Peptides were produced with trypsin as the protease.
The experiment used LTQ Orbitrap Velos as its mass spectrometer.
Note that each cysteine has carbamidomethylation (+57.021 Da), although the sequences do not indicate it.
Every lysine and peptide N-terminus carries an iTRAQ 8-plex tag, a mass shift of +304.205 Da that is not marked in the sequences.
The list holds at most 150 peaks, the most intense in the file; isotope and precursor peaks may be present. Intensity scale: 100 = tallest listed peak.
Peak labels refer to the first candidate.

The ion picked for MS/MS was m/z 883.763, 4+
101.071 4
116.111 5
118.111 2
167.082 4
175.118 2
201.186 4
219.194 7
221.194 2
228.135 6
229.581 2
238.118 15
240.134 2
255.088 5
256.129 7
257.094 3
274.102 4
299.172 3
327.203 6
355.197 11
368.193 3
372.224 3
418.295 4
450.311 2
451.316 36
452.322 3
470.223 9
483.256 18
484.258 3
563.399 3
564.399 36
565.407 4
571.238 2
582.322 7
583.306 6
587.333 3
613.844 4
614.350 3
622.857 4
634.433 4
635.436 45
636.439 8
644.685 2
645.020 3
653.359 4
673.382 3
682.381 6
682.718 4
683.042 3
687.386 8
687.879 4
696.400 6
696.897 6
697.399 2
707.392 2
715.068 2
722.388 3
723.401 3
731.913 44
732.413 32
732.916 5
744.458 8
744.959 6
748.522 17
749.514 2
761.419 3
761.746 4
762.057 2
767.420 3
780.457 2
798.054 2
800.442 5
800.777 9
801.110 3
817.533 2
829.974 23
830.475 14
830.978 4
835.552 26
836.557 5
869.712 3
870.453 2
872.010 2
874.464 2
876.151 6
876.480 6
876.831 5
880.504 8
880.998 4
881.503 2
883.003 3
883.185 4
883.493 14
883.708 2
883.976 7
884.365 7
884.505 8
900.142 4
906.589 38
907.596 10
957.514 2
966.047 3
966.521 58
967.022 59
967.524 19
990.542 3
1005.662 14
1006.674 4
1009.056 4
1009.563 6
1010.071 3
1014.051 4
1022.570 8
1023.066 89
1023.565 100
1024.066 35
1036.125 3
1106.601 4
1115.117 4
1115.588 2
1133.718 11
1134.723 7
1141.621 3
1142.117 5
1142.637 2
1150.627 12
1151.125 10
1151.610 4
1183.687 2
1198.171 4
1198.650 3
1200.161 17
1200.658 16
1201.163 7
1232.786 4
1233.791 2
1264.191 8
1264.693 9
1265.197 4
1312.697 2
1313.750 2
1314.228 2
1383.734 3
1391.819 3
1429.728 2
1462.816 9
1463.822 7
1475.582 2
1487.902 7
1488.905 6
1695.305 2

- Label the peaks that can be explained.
  101.071 -> immonium Q, 116.111 -> reporter ion, 118.111 -> reporter ion, 228.135 -> int(VQ), 238.118 -> int(PSA-H2O), 256.129 -> int(PSA), 274.102 -> int(TGD), 299.172 -> int(AVQ), 327.203 -> int(VQV), 355.197 -> int(PVTG), 418.295 -> b1, 451.316 -> y1, 452.322 -> y1 isotope, 470.223 -> int(PVTGD), 483.256 -> int(PSAVQ), 484.258 -> int(PSAVQ) isotope, 564.399 -> y2, 565.407 -> y2 isotope, 582.322 -> int(PSAVQV), 583.306 -> int(PVTGDI), 613.844 -> b9-H2O++, 614.350 -> b9-H2O++ isotope, 622.857 -> b9++, 635.436 -> y3, 636.439 -> y3 isotope, 687.386 -> b10-H2O++, 696.400 -> b10++, 696.897 -> b10++ isotope, 697.399 -> b10++ 2nd isotope, 731.913 -> b11++, 732.413 -> b11++ isotope, 732.916 -> b11++ 2nd isotope, 744.458 -> y12++, 744.959 -> y12++ isotope, 748.522 -> y4, 817.533 -> y5-H2O, 829.974 -> b13++, 830.475 -> b13++ isotope, 830.978 -> b13++ 2nd isotope, 835.552 -> y5, 836.557 -> y5 isotope, 880.504 -> b14++, 880.998 -> b14++ isotope, 881.503 -> b14++ 2nd isotope, 906.589 -> y6, 907.596 -> y6 isotope, 957.514 -> b16-H2O++, 966.521 -> b16++, 967.022 -> b16++ isotope, 967.524 -> b16++ 2nd isotope, 1005.662 -> y7, 1006.674 -> y7 isotope, 1014.051 -> b17-H2O++, 1023.066 -> b17++, 1023.565 -> b17++ isotope, 1024.066 -> b17++ 2nd isotope, 1115.117 -> b19++, 1133.718 -> y8, 1134.723 -> y8 isotope, 1141.621 -> b20-H2O++, 1142.117 -> b20-H2O++ isotope, 1150.627 -> b20++, 1151.125 -> b20++ isotope, 1200.161 -> b21++, 1200.658 -> b21++ isotope, 1201.163 -> b21++ 2nd isotope, 1232.786 -> y9, 1233.791 -> y9 isotope, 1264.191 -> b22++, 1264.693 -> b22++ isotope, 1265.197 -> b22++ 2nd isotope, 1383.734 -> b25-H2O++, 1462.816 -> b11, 1463.822 -> b11 isotope, 1487.902 -> y12, 1488.905 -> y12 isotope

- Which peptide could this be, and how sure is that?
  ILSSIHTSTFAPVTGDIPSAVQVASLALK
ID confidence: 0.99

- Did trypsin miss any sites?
  No, none.

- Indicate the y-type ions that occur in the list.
  y1, y2, y3, y4, y5, y6, y7, y8, y9 and y12.

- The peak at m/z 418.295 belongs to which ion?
  The annotation at m/z 418.295 is b1, which stands for the first residue (I), charge 1+.

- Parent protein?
  Regulatory proteasome non-atpase subunit 10 (RPN10, B5Y4Y5), residues 68 to 96.